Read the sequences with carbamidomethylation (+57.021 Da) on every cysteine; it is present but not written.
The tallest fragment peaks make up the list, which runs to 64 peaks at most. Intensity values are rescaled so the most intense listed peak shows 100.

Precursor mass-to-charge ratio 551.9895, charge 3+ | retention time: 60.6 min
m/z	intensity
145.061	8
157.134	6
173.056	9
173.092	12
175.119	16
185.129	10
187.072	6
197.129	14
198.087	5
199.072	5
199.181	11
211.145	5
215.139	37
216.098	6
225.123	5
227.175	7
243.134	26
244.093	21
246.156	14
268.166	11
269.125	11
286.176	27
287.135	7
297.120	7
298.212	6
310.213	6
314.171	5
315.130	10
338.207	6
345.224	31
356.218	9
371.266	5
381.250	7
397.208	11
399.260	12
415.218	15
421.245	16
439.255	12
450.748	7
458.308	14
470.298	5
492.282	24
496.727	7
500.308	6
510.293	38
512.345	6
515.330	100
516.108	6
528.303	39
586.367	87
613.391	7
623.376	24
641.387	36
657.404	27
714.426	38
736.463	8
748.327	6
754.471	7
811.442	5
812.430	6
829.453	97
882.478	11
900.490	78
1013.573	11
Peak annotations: 175.12 [y1]; 246.16 [y2]; 345.22 [y3]; 458.31 [y4]; 515.33 [y5]; 586.37 [y6]; 657.40 [y7]; 714.43 [y8]; 829.45 [y9]; 900.49 [y10]; 450.75 [y10++]; 1013.57 [y11]; 243.13 [b2]; 356.22 [b3]; 528.30 [b5]; 641.39 [b6]; 754.47 [b7]; 812.43 [y9-NH3]; 225.12 [b2-H2O]; 338.21 [b3-H2O]; 439.26 [b4-H2O]; 510.29 [b5-H2O]; 623.38 [b6-H2O]; 736.46 [b7-H2O]; 215.14 [a2]; 500.31 [a5]; 613.39 [a6]; 145.06 [N(deam)G-CO internal]; 157.13 [AL-CO internal]; 173.06 [N(deam)G internal]; 173.09 [TA internal]; 185.13 [AL internal]; 187.07 [AN(deam) internal]; 199.18 [LI-CO internal]; 227.18 [LI internal]; 244.09 [AN(deam)G internal]; 268.17 [ITA-H2O internal]; 286.18 [ITA internal]; 298.21 [ALI internal]; 315.13 [AN(deam)GA internal]; 399.26 [LITA internal]
Candidates, best first:
  ELITALIAN(deam)GAAGLVAR (0.99)
Modifications: deamidation on N9; Formula: C73H128N20O23; Precursor error: +0.3 ppm; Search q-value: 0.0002; Protein: Slr1275 protein (slr1275, P74187); Protein positions: 228-244; Organism: Synechocystis sp.; Precursor neutral mass: 1652.947 Da; Order not fixed by the main ion series: E1-L2, T4-A5

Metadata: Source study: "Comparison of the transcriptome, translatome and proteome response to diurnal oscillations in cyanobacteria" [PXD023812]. The biological source of the sample is Synechocystis sp. PCC 6803 substr. GT-I. Sample conditions: strain: PCC 6803 substrain GT-I; material: cells; medium: BG-11; setting: turbidostat photobioreactor, artificial day-night light regime, 7% CO2. The peptides result from digestion with trypsin. Which instrument and fragmentation? Q Exactive HF and HCD.